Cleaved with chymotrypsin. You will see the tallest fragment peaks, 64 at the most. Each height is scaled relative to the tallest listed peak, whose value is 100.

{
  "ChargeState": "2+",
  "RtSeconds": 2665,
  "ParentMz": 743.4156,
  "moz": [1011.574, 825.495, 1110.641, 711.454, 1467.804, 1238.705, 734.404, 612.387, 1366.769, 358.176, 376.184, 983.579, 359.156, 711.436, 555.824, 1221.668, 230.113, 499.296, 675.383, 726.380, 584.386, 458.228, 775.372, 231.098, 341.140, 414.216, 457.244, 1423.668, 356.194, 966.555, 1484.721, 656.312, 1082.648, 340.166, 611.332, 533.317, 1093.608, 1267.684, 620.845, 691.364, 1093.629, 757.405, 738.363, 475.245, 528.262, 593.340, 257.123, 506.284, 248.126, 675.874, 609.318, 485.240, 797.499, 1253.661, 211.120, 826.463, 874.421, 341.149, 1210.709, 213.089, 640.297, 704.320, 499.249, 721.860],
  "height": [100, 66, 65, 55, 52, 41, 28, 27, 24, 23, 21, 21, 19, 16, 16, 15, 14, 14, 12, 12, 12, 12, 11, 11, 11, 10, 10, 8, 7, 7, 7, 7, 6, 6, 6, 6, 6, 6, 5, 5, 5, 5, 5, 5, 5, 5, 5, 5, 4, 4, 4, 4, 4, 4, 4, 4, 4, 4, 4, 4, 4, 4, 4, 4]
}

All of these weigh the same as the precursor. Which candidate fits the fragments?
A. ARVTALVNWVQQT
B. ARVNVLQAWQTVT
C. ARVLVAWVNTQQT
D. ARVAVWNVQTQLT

A (ARVTALVNWVQQT). Tally of matched b and y ions: 14 for A, 2 for B, 6 for C and 2 for D.

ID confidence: very high, 99%
Assignments: 248.126 y2 +QT | 376.184 y3 +Q | 475.245 y4 +V | 775.372 y6 +NW | 499.296 b5 | 612.387 b6 +L | 711.454 b7 +V | 825.495 b8 +N | 1011.574 b9 +W | 506.284 b9^2+ | 1110.641 b10 +V | 555.824 b10^2+ | 1238.705 b11 +Q | 1366.769 b12 +Q | 230.113 y2-H2O | 231.098 y2-NH3 | 358.176 y3-H2O | 359.156 y3-NH3 | 457.244 y4-H2O | 458.228 y4-NH3 | 211.120 b2-NH3 | 1093.608 b10-NH3 | 1221.668 b11-NH3 | 611.332 b11-NH3^2+ | 675.383 b12-NH3^2+ | 584.386 a6 | 797.499 a8 | 983.579 a9 | 1082.648 a10 | 1210.709 a11 | 734.404 precursor-H2O^2+ | 257.123 int QQ | 356.194 int VQQ | 414.216 int WVQ